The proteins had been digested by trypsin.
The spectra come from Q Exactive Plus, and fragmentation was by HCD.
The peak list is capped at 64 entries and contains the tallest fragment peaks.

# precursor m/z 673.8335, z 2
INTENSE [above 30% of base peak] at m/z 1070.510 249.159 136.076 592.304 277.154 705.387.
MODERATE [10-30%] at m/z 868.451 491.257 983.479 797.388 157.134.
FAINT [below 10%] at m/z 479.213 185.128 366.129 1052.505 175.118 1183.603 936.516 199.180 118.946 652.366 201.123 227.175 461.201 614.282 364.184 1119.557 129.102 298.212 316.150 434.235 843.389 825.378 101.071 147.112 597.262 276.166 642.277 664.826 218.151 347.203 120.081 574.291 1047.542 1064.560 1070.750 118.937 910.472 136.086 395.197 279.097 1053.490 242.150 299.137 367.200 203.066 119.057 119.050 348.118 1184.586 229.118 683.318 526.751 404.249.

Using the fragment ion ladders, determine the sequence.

For the precursor at m/z 673.8335 in charge state 2+, the neutral mass is 1345.652 Da.

y fragments, read from the C-terminus, starting with one water and one proton (19.018):
y1 175.118: +156.100 = R
y2 276.166: +101.048 = T
y3 347.203: +71.037 = A
y4 434.235: +87.032 = S
y5 491.257: +57.022 = G
y6 592.304: +101.047 = T
y7 705.387: +113.083 = L/I
y8 868.451: +163.064 = Y
y9 983.479: +115.028 = D
y10 1070.510: +87.031 = S
y11 1183.603: +113.093 = L/I
Whole peptide (MH+) minus the last y ion: 163.06 = Y

b series, N-terminal residue first, counted from a proton (1.007):
b2 277.154: +276.147 = a gap (could be L/I + Y, in either order)
b3 364.184: +87.030 = S
b4 479.213: +115.029 = D
b5 642.277: +163.064 = Y

Record: peptide YLSDYLTGSATR, matched; mass 1345.651 Da, calculated. Note that the steps do not separate L from I.

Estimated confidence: 99%
Identified fragments: 136.076 -> imm Y; 175.118 -> y(1); 201.123 -> int(LS); 203.066 -> int(SD); 249.159 -> a(2); 276.166 -> y(2); 277.154 -> b(2); 279.097 -> int(DY); 316.150 -> int(LSD); 347.203 -> y(3); 348.118 -> int(SDY-H2O); 364.184 -> b(3); 366.129 -> int(SDY); 434.235 -> y(4); 461.201 -> b(4)-H2O; 479.213 -> b(4); 491.257 -> y(5); 526.751 -> y(10)-H2O(2+); 574.291 -> y(6)-H2O; 592.304 -> y(6); 614.282 -> a(5); 642.277 -> b(5); 664.826 -> precursor-H2O(2+); 705.387 -> y(7); 868.451 -> y(8); 983.479 -> y(9); 1052.505 -> y(10)-H2O; 1053.490 -> b(10)-H2O; 1070.510 -> y(10); 1183.603 -> y(11)
Probable co-eluting peptide: ENNKNTAALQGNITFSVAK (3+, m/z 674.02): 147.112 -> y(1); 218.151 -> y(2); 404.249 -> y(4); 652.366 -> y(6); 843.389 -> b(8); 936.516 -> y(9)